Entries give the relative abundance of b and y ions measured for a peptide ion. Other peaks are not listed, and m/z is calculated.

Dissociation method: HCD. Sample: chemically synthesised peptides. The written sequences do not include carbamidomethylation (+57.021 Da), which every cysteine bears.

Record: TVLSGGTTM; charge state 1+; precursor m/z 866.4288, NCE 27
[201.1234, 91.0] <b2>
[251.1060, 43.8] <y2>
[314.2074, 41.5] <b3>
[352.1537, 11.1] <y3>
[401.2395, 20.1] <b4>
[458.2609, 13.5] <b5>
[466.1966, 36.1] <y5>
[515.2824, 23.6] <b6>
[553.2286, 73.1] <y6>
[616.3301, 39.9] <b7>
[666.3127, 100.0] <y7>
[717.3777, 16.5] <b8>

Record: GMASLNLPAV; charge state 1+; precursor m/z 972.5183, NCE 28
[189.0692, 2.0] <b2>
[189.1234, 1.2] <y2>
[260.1064, 3.1] <b3>
[286.1761, 57.7] <y3>
[347.1384, 6.4] <b4>
[399.2602, 23.9] <y4>
[460.2224, 8.3] <b5>
[513.3031, 2.8] <y5>
[574.2654, 19.7] <b6>
[626.3872, 1.0] <y6>
[687.3494, 100.0] <b7>
[784.4022, 4.1] <b8>
[855.4393, 4.4] <b9>

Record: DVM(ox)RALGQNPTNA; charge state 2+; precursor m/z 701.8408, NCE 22
[204.0979, 15.9] <y2>
[215.1026, 1.0] <b2>
[305.1456, 1.0] <y3>
[362.1380, 1.5] <b3>
[402.1983, 54.6] <y4>
[444.2238, 0.6] <b8²⁺>
[501.2453, 8.5] <b9²⁺>
[516.2413, 24.3] <y5>
[518.2391, 2.9] <b4>
[549.7717, 4.9] <b10²⁺>
[589.2762, 9.3] <b5>
[594.7932, 3.4] <y11²⁺>
[600.2955, 18.3] <b11²⁺>
[644.2998, 3.4] <y6>
[657.3170, 17.2] <b12²⁺>
[702.3604, 100.0] <b6>
[759.3818, 5.5] <b7>
[814.4053, 4.0] <y8>
[885.4424, 1.3] <y9>
[887.4404, 29.9] <b8>
[1001.4833, 57.0] <b9>
[1041.5436, 1.5] <y10>
[1188.5790, 0.8] <y11>
[1199.5837, 11.8] <b11>

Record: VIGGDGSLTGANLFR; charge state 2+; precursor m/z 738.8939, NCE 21
[175.1190, 26.3] <y1>
[213.1598, 72.2] <b2>
[270.1812, 9.5] <b3>
[322.1874, 9.0] <y2>
[442.2296, 14.7] <b5>
[499.2511, 8.6] <b6>
[549.3143, 11.4] <y4>
[575.7962, 14.7] <y11²⁺>
[586.2831, 21.2] <b7>
[620.3515, 12.1] <y5>
[632.8177, 100.0] <y13²⁺>
[677.3729, 52.6] <y6>
[689.3597, 38.0] <y14²⁺>
[699.3672, 44.9] <b8>
[778.4206, 77.6] <y7>
[800.4149, 28.0] <b9>
[891.5047, 38.5] <y8>
[978.5367, 17.1] <y9>
[1035.5582, 31.8] <y10>
[1150.5851, 20.3] <y11>
[1264.6281, 81.8] <y13>

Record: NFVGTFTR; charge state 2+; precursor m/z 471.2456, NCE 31
[175.1190, 9.2] <y1>
[262.1186, 31.5] <b2>
[276.1666, 2.8] <y2>
[361.1870, 16.7] <b3>
[423.2350, 5.5] <y3>
[524.2827, 6.6] <y4>
[581.3042, 100.0] <y5>
[680.3726, 88.8] <y6>
[767.3723, 1.4] <b7>
[827.4410, 4.3] <y7>

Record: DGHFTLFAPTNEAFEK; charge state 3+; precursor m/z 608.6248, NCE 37
[147.1128, 62.7] <y1>
[276.1554, 28.7] <y2>
[310.1146, 99.9] <b3>
[312.1554, 8.4] <y5²⁺>
[369.1768, 6.1] <y6²⁺>
[423.2238, 50.2] <y3>
[457.1830, 46.7] <b4>
[468.2271, 57.0] <y8²⁺>
[494.2609, 48.7] <y4>
[558.2307, 90.4] <b5>
[623.3035, 31.3] <y5>
[671.3148, 100.0] <b6>
[737.3464, 63.0] <y6>
[818.3832, 53.2] <b7>
[838.3941, 82.1] <y7>
[889.4203, 24.6] <b8>
[935.4469, 76.4] <y8>
[1006.4840, 6.9] <y9>

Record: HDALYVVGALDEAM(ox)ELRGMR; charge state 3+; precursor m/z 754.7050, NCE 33
[175.1190, 19.2] <y1>
[253.0931, 100.0] <b2>
[324.1302, 55.9] <b3>
[437.2143, 38.1] <b4>
[490.2442, 2.9] <y8²⁺>
[554.7655, 22.4] <y9²⁺>
[600.2776, 24.5] <b5>
[699.3461, 19.9] <b6>
[704.3396, 3.0] <y12²⁺>
[732.8503, 22.4] <y13²⁺>
[761.4087, 2.9] <y6>
[782.3845, 19.5] <y14²⁺>
[798.4145, 4.6] <b7>
[831.9188, 30.0] <y15²⁺>
[855.4359, 4.4] <b8>
[913.4504, 35.1] <y16²⁺>
[926.4730, 3.6] <b9>
[969.9924, 21.3] <y17²⁺>
[1005.5110, 30.6] <y18²⁺>
[1039.5571, 3.4] <b10>
[1044.4980, 8.5] <b19²⁺>
[1063.0244, 16.5] <y19²⁺>
[1108.5238, 8.2] <y9>

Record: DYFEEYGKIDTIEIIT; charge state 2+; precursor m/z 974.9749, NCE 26
[120.0655, 2.9] <y1>
[233.1496, 36.2] <y2>
[279.0975, 11.9] <b2>
[346.2336, 3.8] <y3>
[426.1660, 9.9] <b3>
[475.2762, 6.5] <y4>
[555.2086, 9.3] <b4>
[630.7746, 2.6] <b10²⁺>
[681.2985, 41.0] <b11²⁺>
[684.2512, 17.4] <b5>
[737.8405, 29.3] <b12²⁺>
[802.3618, 100.0] <b13²⁺>
[847.3145, 12.2] <b6>
[858.9038, 16.4] <b14²⁺>
[904.3359, 4.8] <b7>
[1032.4309, 5.4] <b8>
[1045.6140, 1.7] <y9>
[1102.6354, 4.4] <y10>
[1145.5150, 12.3] <b9>
[1260.5419, 9.9] <b10>
[1265.6987, 2.8] <y11>
[1361.5896, 14.9] <b11>
[1474.6737, 6.0] <b12>
[1603.7162, 8.2] <b13>

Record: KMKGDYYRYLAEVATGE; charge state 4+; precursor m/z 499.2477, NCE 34
[148.0604, 74.9] <y1>
[205.0819, 44.7] <y2>
[260.1427, 3.4] <b2>
[280.6467, 0.9] <b5²⁺>
[306.1296, 6.8] <y3>
[388.2377, 2.6] <b3>
[440.2253, 2.0] <b10³⁺>
[463.9043, 5.0] <b11³⁺>
[506.9185, 11.7] <b12³⁺>
[560.2861, 2.2] <b5>
[597.3029, 3.1] <b15³⁺>
[603.2922, 3.8] <b9²⁺>
[659.8343, 8.1] <b10²⁺>
[695.3528, 22.0] <b11²⁺>
[759.8741, 100.0] <b12²⁺>
[809.4083, 36.2] <b13²⁺>
[844.9269, 13.0] <b14²⁺>
[886.4128, 1.2] <b7>